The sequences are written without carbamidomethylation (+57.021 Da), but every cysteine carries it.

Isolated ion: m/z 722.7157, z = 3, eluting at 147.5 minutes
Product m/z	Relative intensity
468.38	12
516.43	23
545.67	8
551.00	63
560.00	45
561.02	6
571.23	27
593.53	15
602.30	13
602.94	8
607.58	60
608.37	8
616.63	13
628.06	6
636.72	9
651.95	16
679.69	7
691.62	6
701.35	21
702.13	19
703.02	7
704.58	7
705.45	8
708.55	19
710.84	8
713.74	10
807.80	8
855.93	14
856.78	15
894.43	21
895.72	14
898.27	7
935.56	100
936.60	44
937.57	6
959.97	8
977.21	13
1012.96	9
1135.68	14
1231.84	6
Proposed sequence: (carb)-VSFFRTIHSIPDSVGVSFK
Certainty: 40%
Neutral mass: 2165.125 Da
Peaks accounted for: 468.38 = y9²⁺, 516.43 = b8²⁺ or y10-NH3²⁺, 551.00 = b9-H2O²⁺, 560.00 = b9²⁺, 607.58 = b10-H2O²⁺, 616.63 = b10²⁺, 628.06 = y12-H2O²⁺, 636.72 = y12²⁺ or y6, 705.45 = y7-H2O, 894.43 = b7, 895.72 = y16²⁺, 935.56 = y9, 936.60 = y9 isotope, 1012.96 = y18²⁺, 1135.68 = y11, 1231.84 = b10

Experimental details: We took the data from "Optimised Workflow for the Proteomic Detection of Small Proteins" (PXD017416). The analysed material came from Bacillus subtilis subsp. subtilis str. 168. Enzymatic digestion was performed using trypsin. For these spectra the fragmentation method was CID. Low-resolution MS/MS; allow 0.5 m/z on fragment masses.